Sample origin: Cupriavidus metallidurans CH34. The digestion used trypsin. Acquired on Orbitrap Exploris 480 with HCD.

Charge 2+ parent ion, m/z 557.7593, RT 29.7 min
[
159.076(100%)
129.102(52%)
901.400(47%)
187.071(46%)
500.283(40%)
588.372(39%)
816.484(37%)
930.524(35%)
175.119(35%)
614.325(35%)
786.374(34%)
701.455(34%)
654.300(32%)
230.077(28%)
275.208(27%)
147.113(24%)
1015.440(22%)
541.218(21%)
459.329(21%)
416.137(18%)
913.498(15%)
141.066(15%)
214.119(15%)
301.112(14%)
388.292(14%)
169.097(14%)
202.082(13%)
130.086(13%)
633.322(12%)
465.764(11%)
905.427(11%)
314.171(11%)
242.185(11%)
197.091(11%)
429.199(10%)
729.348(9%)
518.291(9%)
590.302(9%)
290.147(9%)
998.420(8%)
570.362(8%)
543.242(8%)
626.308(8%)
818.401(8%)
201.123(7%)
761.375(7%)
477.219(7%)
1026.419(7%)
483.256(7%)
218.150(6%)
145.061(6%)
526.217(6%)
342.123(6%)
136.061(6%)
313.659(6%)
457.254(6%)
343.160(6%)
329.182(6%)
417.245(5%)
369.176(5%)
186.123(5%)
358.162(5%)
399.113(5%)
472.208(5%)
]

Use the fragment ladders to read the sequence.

With a charge of 2+, the precursor at m/z 557.7593 amounts to 1113.504 Da as a neutral molecule.

y ions: C-terminus first, starting mass water plus a proton (19.018):
y1 175.119: +156.101 = R
y2 290.147: +115.028 = D
y4 500.283: +210.136 = a gap that may be L/I + P (this step gives no order)
y5 614.325: +114.042 = N
y6 729.348: +115.023 = D
y7 786.374: +57.026 = G
y8 901.400: +115.026 = D
y9 1015.440: +114.040 = N
Remaining mass between the last y ion and MH+: 99.07 = V

Together the steps give VNDGDN<gap 210.136>DR, with each open stretch written as its mass.

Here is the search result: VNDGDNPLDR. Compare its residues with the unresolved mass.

PL accounts for the 210.136 gap (calc. 210.137).
Calculated mass 1113.505 Da; observed 1113.504 Da.

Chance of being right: 0.99
Peaks accounted for: y1 at 175.119; y2 at 290.147; y4 at 500.283; y5 at 614.325; y6 at 729.348; y7 at 786.374; y8 at 901.400; y9 at 1015.440; b2 at 214.119; y4-NH3 at 483.256; y9-NH3 at 998.420; b2-NH3 at 197.091; a2 at 186.123
Another precursor seems to contribute: M[Oxidation]GHAGALISGGADTAQAK (3+), giving y1 at 147.113; y2 at 218.150; b3 at 342.123; y4 at 417.245; y5 at 518.291; b6 at 541.218; y6 at 633.322; b7 at 654.300; y8 at 761.375; y9 at 818.401; y10 at 905.427